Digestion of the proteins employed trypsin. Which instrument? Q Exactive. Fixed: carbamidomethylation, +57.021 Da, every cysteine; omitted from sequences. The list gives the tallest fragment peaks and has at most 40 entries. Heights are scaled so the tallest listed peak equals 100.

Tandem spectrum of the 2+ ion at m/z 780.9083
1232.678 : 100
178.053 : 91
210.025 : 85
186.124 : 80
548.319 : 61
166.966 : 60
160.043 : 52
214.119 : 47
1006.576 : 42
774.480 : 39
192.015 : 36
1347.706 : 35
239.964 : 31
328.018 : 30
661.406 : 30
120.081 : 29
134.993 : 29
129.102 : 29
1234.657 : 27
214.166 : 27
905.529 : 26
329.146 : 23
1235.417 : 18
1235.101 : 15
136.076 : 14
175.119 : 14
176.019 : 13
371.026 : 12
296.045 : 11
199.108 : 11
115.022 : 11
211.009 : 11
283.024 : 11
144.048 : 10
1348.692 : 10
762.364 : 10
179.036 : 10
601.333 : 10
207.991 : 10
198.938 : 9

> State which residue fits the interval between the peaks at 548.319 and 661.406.
The difference is 113.087, which corresponds to leucine or isoleucine (L/I), residue mass 113.084.

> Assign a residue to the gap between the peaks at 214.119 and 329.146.
Peak-to-peak difference 115.027; matches aspartate (D), residue mass 115.027.

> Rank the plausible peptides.
  NVDPETMLLPYLR [99%]

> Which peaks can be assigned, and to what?
immonium Y 136.076, y1 175.119, a2 186.124, b2 214.119, b3 329.146, y4 548.319, y5 661.406, y7 905.529, y8 1006.576, y10 1232.678, y11 1347.706

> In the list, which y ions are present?
y1, y4, y5, y7, y8, y10 and y11.

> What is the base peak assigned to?
Peak at m/z 1232.678, assigned y10: the last 10 residues (PETMLLPYLR), charge 1+.

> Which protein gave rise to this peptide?
Aldehyde oxidase (AOX1, Q06278), residues 20 to 32.

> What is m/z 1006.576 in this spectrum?
The m/z 1006.576 peak is y8, meaning the last 8 residues (TMLLPYLR), charge 1+.